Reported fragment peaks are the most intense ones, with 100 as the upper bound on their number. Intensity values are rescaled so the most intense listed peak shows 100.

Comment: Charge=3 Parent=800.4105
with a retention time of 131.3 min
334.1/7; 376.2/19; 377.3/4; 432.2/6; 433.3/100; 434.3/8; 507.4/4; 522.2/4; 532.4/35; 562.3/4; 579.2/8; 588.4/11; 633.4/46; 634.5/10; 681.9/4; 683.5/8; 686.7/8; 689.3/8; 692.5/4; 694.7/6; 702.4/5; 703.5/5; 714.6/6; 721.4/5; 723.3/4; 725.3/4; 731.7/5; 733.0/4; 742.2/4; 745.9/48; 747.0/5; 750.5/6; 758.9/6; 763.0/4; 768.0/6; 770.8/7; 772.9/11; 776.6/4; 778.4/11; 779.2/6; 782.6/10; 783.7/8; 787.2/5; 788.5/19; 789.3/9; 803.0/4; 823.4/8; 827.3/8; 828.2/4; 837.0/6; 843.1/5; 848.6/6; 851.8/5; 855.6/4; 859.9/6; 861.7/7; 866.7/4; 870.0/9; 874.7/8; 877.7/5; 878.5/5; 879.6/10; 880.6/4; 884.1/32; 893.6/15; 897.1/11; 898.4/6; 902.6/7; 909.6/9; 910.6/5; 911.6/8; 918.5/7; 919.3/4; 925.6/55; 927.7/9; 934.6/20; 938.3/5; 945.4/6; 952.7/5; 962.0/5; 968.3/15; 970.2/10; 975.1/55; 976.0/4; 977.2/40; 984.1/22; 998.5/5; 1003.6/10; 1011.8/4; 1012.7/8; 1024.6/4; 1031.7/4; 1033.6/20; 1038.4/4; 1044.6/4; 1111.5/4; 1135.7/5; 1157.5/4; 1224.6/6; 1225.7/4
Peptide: YGIIC(cam)M(ox)EDLIHEIYTVGK(tmt)
Confidence in the match: 0.99
Calculated monoisotopic mass: 2398.2115 Da
Matched intensity: 58%
Source protein: Large ribosomal subunit protein uL30 (RPL7, P18124)
Residues: 182-199
Peak identities:
m/z 433.3: y2
m/z 925.6: b15-18^2+
m/z 975.1: b16-18^2+
m/z 745.9: b12^2+
m/z 633.4: y4
m/z 977.2: y14^2+
m/z 532.4: y3
m/z 884.1: b14^2+
m/z 984.1: b16^2+
m/z 1033.6: y15^2+
m/z 934.6: b15^2+
m/z 376.2: y1
m/z 588.4: y8^2+
m/z 778.4: y5-18
m/z 897.1: y13^2+
m/z 1003.6: b17-18^2+
m/z 634.5: y4 M+1
m/z 909.6: y6
m/z 1012.7: b17^2+
m/z 434.3: y2 M+1
m/z 334.1: b3
m/z 779.2: y5-18 M+1
m/z 1224.6: b10
m/z 910.6: y6 M+1
m/z 998.5: b8
m/z 1111.5: b9
m/z 377.3: y1 M+1
m/z 1225.7: b10 M+1

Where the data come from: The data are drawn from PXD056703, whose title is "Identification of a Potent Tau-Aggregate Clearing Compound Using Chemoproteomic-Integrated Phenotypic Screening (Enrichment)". The biological material was derived from Homo sapiens. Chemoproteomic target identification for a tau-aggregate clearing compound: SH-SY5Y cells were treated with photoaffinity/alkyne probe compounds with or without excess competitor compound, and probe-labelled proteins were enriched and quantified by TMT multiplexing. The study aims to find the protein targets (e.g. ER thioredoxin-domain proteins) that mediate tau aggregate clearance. Peptides were generated by digestion with trypsin. MS/MS on Orbitrap Fusion Lumos, fragmentation by CID. Fragment masses are of low resolution, good to about 0.5 m/z.